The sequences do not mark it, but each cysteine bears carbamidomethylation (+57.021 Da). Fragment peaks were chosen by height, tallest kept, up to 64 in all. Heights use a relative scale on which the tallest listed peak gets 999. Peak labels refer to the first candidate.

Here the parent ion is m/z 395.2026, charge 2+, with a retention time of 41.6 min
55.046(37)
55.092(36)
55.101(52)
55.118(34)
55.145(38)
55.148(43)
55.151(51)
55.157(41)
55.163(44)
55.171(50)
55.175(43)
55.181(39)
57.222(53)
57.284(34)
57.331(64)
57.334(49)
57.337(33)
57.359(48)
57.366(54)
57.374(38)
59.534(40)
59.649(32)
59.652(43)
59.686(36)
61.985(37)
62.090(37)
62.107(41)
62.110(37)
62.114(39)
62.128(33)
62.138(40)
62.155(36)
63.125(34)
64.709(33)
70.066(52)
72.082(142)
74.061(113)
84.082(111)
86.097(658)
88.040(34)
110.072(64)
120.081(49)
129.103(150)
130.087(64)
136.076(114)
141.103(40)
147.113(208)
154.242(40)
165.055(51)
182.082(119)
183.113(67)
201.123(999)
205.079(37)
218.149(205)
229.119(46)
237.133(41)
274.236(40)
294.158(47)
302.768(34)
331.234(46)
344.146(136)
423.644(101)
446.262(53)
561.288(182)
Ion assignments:
147.113,y1
218.149,y2
331.234,y3
446.262,y4
561.288,y5
229.119,b2
344.146,b3
129.103,y1-H2O
130.087,y1-NH3
88.040,a1
201.123,a2
84.082,imm. K-NH3
86.097,imm. L/I
Plausible peptides:
1. DLDDLAK (firm, 99%)
Chemical formula: C33H56N8O14 | Theoretical neutral mass: 788.3916 Da | Bonds covered: 5 of 6 | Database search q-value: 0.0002 | Residues the ladder does not order: D1-L2

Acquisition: The sample derives from Drosophila melanogaster. Sample details: material: flight muscle. Digestion enzyme: trypsin. The mass spectrometer used was Q Exactive HF, with HCD as the fragmentation method.